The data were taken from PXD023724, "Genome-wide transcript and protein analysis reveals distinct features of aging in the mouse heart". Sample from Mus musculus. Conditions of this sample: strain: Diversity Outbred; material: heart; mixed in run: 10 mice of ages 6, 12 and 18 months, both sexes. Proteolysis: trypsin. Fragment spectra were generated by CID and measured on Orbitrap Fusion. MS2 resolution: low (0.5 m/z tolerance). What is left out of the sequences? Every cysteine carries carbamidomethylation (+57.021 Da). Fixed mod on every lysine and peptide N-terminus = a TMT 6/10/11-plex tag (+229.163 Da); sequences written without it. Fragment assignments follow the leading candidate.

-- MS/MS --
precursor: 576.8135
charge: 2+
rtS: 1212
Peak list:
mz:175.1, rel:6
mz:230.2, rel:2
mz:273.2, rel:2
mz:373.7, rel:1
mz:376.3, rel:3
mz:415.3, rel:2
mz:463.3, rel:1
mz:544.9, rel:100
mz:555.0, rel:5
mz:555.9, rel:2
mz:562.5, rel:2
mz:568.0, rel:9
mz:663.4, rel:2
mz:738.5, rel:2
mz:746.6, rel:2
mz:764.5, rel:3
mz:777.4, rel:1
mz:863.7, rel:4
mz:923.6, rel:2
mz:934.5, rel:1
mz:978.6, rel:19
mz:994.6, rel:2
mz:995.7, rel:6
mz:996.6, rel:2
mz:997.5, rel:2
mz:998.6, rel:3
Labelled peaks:
| m/z | ion |
|---|---|
| 175.1 | y1 +R |
| 415.3 | b2 +GQ |
| 764.5 | b5 +FTT |
| 863.7 | b6 +V |
| 978.6 | b7 +D |
| 568.0 | parent-H2O 2+ |
Candidates, best first:
- GQFTTVDR: 0.99
Mods: only the fixed ones; Mass error: -1.2 ppm; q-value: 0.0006; Order taken from the database: G1-Q2, F3-T5